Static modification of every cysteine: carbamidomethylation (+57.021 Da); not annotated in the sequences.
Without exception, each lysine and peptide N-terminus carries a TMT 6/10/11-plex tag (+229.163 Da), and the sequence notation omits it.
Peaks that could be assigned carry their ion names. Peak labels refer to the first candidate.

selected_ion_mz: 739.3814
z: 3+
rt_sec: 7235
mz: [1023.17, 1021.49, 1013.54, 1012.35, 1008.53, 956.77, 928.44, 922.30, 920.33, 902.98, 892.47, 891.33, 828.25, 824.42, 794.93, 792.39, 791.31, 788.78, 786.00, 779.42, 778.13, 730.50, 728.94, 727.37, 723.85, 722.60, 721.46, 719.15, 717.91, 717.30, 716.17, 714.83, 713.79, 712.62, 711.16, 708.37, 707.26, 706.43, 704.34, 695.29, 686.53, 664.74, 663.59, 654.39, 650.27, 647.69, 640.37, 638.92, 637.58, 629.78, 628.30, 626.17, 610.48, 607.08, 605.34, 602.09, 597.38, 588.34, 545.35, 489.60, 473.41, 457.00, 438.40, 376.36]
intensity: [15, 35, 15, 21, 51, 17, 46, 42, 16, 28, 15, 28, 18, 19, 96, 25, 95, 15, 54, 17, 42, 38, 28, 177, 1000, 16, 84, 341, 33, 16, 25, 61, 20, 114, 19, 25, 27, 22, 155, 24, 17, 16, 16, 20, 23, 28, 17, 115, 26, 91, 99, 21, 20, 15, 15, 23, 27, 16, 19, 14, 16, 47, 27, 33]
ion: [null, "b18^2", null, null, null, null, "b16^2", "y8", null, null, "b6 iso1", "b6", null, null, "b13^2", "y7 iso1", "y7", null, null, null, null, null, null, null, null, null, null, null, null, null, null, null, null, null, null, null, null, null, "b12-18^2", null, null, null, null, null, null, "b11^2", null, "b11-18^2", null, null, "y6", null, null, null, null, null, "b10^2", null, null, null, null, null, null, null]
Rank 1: YANTVLSGGTTMYPGIADR (0.85); something unlisted (0.15)
Calculated monoisotopic mass: 2215.1146 Da
Precursor mass error: +3.5 ppm
Intensity explained: 22%
Cleavages seen: 7 of 18
Precursor neutral mass: 2215.122 Da
Termini: one end was not made by the enzyme

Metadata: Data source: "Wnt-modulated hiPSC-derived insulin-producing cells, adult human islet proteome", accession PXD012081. Sample source (organism): Homo sapiens. Conditions of this sample: run type: fraction series; material: hiPSC-derived pancreatic endocrine cells and adult pancreatic islets (mixed in TMT pool); extract: basic pH reversed-phase peptide fraction. Digest: trypsin. Spectra were acquired by CID fragmentation; the instrument was Orbitrap Fusion. Fragment m/z values are accurate only to about 0.5.